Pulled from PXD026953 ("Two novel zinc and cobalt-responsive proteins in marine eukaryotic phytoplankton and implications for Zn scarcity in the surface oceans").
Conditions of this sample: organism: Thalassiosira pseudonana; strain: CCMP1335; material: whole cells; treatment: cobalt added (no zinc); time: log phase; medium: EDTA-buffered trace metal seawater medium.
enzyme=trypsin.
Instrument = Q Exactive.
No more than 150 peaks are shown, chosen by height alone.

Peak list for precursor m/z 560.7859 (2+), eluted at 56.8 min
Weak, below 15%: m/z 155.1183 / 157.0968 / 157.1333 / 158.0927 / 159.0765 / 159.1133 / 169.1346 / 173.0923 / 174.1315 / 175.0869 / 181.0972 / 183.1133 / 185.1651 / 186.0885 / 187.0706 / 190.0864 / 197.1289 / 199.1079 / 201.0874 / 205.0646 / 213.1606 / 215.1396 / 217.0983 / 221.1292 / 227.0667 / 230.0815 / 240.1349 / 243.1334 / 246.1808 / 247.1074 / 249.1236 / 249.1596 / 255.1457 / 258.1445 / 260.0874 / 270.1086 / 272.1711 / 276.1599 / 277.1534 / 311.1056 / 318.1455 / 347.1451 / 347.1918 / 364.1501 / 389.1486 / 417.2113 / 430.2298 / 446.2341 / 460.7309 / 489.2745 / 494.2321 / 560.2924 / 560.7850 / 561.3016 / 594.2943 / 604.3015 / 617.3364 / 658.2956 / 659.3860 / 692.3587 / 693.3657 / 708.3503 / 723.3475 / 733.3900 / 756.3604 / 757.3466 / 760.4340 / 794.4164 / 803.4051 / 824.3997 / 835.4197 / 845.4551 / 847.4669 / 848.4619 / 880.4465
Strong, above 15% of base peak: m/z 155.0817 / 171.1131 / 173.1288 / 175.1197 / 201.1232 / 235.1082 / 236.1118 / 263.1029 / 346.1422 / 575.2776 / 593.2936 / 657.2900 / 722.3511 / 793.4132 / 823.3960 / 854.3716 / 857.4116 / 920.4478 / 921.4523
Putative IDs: {"SIPTFESSPR": 0.99}
Modifications: none | Elemental formula: C49H77N13O17 | Monoisotopic mass: 1119.5560 Da | Error: +1.1 ppm | Explained intensity: 32% | Bond coverage: 7 of 9 | Source protein: V-type proton ATPase subunit (VAT3, B8CC80) | Neutral mass: 1119.557 Da | Stretches of unproven order: S1-I2
Explained peaks: 175.1197 is y1, 272.1711 is y2, 446.2341 is y4, 575.2776 is y5, 722.3511 is y6, 823.3960 is y7, 920.4478 is y8, 460.7309 is y8++, 201.1232 is b2, 158.0927 is y1-NH3, 255.1457 is y2-NH3, 183.1133 is b2-H2O, 173.1288 is a2, 560.7850 is prec++, 346.1422 is internal-FES-H2O, 364.1501 is internal-FES, 174.1315 is a2 isotope, 347.1451 is internal-FES-H2O isotope, 824.3997 is y7 isotope, 921.4523 is y8 isotope